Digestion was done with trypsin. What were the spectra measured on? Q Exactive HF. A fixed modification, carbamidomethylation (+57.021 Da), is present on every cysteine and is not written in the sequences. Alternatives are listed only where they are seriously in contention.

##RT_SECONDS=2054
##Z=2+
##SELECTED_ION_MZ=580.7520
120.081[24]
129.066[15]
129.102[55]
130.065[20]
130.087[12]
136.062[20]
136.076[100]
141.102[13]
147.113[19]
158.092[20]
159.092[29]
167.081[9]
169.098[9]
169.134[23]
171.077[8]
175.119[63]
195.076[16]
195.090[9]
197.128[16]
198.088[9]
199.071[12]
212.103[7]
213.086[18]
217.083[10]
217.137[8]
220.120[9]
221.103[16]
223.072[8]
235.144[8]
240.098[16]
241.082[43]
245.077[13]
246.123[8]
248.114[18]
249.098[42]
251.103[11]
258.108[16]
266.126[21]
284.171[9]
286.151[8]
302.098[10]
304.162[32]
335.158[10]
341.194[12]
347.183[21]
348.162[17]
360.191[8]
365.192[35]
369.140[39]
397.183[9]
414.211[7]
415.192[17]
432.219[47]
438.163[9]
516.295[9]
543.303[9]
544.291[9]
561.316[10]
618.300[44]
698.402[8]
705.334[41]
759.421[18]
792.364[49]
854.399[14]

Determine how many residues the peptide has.
Number of residues: 9.

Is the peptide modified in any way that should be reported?
Yes. The peptide carries the following: cyclisation to pyroglutamate on the N-terminus.

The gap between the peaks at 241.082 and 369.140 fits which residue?
The residue mass of glutamine (Q) is 128.059, which matches the gap of 128.058.

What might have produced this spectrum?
{"[Gln->pyro-Glu]-QEQSSWQER": "firm"}

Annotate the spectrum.
175.119	y1
304.162	y2
432.219	y3
618.300	y4
705.334	y5
792.364	y6
241.082	b2
369.140	b3
158.092	y1-17
286.151	y2-18
414.211	y3-18
415.192	y3-17
223.072	b2-18
438.163	b4-18
213.086	a2
159.092	imm. W